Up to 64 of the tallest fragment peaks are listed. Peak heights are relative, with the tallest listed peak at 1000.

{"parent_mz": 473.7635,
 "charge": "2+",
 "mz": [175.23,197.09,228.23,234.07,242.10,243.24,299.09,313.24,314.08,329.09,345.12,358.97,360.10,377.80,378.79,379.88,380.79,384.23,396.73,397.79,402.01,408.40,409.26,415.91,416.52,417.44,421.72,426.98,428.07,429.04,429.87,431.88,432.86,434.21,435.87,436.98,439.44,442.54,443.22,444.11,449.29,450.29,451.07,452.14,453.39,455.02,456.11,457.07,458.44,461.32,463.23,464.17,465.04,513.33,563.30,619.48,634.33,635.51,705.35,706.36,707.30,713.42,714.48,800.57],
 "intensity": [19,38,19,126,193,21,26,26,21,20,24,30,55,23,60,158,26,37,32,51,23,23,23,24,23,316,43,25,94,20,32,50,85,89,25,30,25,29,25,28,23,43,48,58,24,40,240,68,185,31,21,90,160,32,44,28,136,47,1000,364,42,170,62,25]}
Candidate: LKAAEAESK
Confidence in the match: almost certain, 99%
Lower-ranked matches: none
PTMs: none
Elemental formula: C40H71N11O15
Calculated mass: 945.5131 Da
Bond coverage: 7 of 8
Precursor neutral mass: 945.512 Da
Order not fixed by the main ion series: A6-E7
Peak labels: 234.07 y2 | 242.10 b2 | 313.24 b3 | 384.23 b4 | 417.44 y8++ | 434.21 y4 | 465.04 prec-H2O++ | 513.33 b5 | 563.30 y5 | 634.33 y6 | 635.51 y6 M+1 | 705.35 y7 | 706.36 y7 M+1 | 713.42 b7 | 714.48 b7 M+1 | 800.57 b8

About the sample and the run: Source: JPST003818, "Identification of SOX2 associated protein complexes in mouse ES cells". Sample origin: Mus musculus. Experimental condition: strain: E14 embryonic stem cells; material: whole-cell extract; genotype: stable expression of Flag-HA-tagged SOX2; treatment: pull-down bait: Flag-HA-SOX2; extract: tandem affinity purification (anti-Flag M2, anti-HA), SDS-PAGE gel band. Digestion: trypsin. Run on LTQ Orbitrap Velos Pro. Expect fragment mass errors of up to 0.5 m/z.